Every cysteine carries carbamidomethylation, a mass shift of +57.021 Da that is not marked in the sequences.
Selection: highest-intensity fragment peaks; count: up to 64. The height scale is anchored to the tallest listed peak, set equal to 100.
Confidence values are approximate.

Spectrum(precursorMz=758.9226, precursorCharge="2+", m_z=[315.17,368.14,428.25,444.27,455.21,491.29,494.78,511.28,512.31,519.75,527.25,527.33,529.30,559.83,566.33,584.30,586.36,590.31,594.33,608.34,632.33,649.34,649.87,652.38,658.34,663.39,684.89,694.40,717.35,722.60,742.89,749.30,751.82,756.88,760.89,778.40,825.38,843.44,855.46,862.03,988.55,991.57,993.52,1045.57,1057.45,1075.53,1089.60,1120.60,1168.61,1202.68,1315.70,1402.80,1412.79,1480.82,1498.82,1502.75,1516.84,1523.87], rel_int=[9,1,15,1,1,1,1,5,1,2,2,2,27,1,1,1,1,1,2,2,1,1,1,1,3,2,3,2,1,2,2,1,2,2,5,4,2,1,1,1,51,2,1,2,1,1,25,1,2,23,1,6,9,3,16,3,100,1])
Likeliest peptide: NK[Lactyl]LTPLDQQLFK (prob. 0.75)
Peak labels: 663.39 = y5; 778.40 = y6 +D; 988.55 = y8 +PL; 494.78 = y8++; 1089.60 = y9 +T; 1202.68 = y10 +L; 1402.80 = y11 +K[Lactyl]; 315.17 = b2 +NK[Lactyl]; 428.25 = b3 +L; 529.30 = b4 +T; 608.34 = b5-H2O; 1516.84 = parent; 512.31 = int K[Lactyl]LTP

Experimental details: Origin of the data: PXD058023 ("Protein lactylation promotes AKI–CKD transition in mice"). Organism of origin: Mus musculus. The sample: material: kidney. The proteins were cleaved with trypsin. Acquired on timsTOF Pro. Multiply charged fragments may be listed at their singly charged m/z, since the data were charge-deconvoluted.